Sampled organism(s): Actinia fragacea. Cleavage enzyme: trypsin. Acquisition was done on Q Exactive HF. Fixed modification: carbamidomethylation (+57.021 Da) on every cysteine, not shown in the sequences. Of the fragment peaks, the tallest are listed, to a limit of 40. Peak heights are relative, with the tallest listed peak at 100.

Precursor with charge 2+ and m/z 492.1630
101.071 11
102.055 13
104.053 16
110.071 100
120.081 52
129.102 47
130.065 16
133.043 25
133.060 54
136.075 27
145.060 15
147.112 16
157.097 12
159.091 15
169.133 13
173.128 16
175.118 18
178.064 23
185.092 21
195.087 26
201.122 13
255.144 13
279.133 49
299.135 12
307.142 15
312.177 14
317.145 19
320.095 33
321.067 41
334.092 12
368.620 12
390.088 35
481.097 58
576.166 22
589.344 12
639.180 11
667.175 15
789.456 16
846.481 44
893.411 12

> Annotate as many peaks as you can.
b3 (481.097); y2 (133.060); b2 (321.067); a1 (133.043); y4 (317.145); b4 (667.175); imm W (159.091); y4-H2O (299.135); a4 (639.180)

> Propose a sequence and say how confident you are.
CCCWPSGG, very likely, 95%

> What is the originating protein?
Small cysteine-rich protein 2-like (Ate-SCRiP, A0A3P8MJV5, Actinia tenebrosa), residues 89 to 96.